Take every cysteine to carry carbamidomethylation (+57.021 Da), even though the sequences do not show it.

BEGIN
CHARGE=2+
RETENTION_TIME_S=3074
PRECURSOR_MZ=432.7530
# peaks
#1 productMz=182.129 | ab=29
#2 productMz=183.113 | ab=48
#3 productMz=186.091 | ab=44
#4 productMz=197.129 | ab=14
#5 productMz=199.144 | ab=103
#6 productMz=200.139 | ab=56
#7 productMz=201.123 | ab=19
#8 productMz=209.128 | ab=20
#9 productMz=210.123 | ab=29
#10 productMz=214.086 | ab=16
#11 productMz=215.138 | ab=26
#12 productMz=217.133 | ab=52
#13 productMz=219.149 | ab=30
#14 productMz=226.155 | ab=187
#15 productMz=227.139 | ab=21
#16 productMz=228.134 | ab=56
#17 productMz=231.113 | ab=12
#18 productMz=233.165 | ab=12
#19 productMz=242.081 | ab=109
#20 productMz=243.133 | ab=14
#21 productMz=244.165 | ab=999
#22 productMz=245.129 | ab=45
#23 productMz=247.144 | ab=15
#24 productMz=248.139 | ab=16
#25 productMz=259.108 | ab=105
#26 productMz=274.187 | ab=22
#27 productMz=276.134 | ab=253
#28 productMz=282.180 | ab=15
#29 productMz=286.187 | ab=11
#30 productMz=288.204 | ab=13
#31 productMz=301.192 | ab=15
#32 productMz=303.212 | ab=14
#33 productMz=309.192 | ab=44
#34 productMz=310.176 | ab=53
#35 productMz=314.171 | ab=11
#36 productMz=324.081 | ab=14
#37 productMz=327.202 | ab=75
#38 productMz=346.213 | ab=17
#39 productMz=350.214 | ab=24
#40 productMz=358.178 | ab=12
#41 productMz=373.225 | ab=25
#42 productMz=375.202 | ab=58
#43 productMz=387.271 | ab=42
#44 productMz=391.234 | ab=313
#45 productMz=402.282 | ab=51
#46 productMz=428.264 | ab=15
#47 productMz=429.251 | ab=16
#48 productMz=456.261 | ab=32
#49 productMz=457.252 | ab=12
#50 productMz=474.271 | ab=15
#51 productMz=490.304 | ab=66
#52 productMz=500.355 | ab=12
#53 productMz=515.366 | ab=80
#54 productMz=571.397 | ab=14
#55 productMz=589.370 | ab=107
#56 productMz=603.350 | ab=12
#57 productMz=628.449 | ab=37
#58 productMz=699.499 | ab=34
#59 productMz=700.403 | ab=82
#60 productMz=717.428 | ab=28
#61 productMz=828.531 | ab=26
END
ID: FQVVFPK
Confidence in the match: near certain, 99%
Theoretical neutral mass: 863.4905 Da; Precursor error: +1.1 ppm; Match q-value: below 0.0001; From protein: Heat shock protein DNAJ (LMXM_27_2400, E9AZE9); Position in protein: 326-332; Neutral mass: 863.491 Da; Stretches of unproven order: P6-K7
Interpreted peaks: VV internal 199.144, QV-CO internal 200.139, FP-CO internal 217.133, VF-CO internal 219.149, y2-H2O 226.155, y2-NH3 227.139, QV internal 228.134, y2 244.165, FP internal 245.129, VF internal 247.144, a2 248.139, b2-NH3 259.108, b2 276.134, QVV internal 327.202, VVF internal 346.213, b3-NH3 358.178, y3-H2O 373.225, b3 375.202, y3 391.234, b4-H2O 456.261, b4 474.271, y4 490.304, y5 589.370, y6-NH3 700.403, y6 717.428
Likely also present: NNELEALLVRK (3+), giving y2 303.212, y3 402.282, y4 515.366, y5 628.449, y7 828.531

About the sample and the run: The sample under study is from Leishmania mexicana MHOM/GT/2001/U1103. Recorded for this sample: strain: MHOM/GT/2001/U1103 Cas9 T7; material: flagellar skeletons (axonemes) of promastigotes; genotype: parental (Cas9 T7); extract: detergent- and salt-insoluble flagellar skeleton fraction. Protein digestion was performed with trypsin. Mass spectrometer Q Exactive, fragmentation HCD.